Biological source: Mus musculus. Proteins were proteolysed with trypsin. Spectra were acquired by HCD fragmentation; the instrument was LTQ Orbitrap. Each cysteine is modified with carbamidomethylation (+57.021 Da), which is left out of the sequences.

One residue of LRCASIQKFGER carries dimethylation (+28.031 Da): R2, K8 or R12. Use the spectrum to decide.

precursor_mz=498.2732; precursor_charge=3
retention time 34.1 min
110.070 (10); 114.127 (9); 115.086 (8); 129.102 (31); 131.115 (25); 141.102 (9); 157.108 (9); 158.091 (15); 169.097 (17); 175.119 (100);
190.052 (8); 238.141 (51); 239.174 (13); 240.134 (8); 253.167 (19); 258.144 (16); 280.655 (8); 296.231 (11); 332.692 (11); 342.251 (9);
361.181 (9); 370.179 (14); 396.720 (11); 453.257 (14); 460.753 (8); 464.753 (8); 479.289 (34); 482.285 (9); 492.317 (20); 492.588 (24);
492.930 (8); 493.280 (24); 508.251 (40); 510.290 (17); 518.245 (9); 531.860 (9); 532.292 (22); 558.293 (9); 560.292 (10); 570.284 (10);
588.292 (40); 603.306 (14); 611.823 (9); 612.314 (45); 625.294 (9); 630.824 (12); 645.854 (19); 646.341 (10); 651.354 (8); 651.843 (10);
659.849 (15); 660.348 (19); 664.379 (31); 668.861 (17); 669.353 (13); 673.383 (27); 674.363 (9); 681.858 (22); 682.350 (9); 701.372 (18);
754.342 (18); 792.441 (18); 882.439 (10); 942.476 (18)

With the modification at K8, the peptide reads LRCASIQK(+28.03)FGER. The ion evidence from y(1) at 175.119, b(8)²⁺ at 493.280 and y(4) at 508.251 matches a modified K8 and not a modification on R12. Placement on K8 fits b(5) at 588.292, y(10)²⁺ at 612.314 and y(5) at 664.379; placement on R2 does not.

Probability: 0.90
Fragment assignments:
* 157.108 = y(1)-H2O
* 158.091 = y(1)-NH3
* 175.119 = y(1)
* 253.167 = b(2)-NH3
* 332.692 = y(5)²⁺
* 361.181 = y(3)
* 396.720 = y(6)²⁺
* 453.257 = y(7)²⁺
* 492.588 = precursor-NH3³⁺
* 493.280 = b(8)²⁺
* 508.251 = y(4)
* 532.292 = y(9)²⁺
* 560.292 = a(5)
* 570.284 = b(5)-H2O
* 588.292 = b(5)
* 603.306 = y(10)-H2O²⁺
* 612.314 = y(10)²⁺
* 659.849 = b(11)²⁺
* 660.348 = b(11)²⁺ isotope
* 664.379 = y(5)
* 673.383 = a(6)
* 681.858 = y(11)-NH3²⁺
* 701.372 = b(6)
* 792.441 = y(6)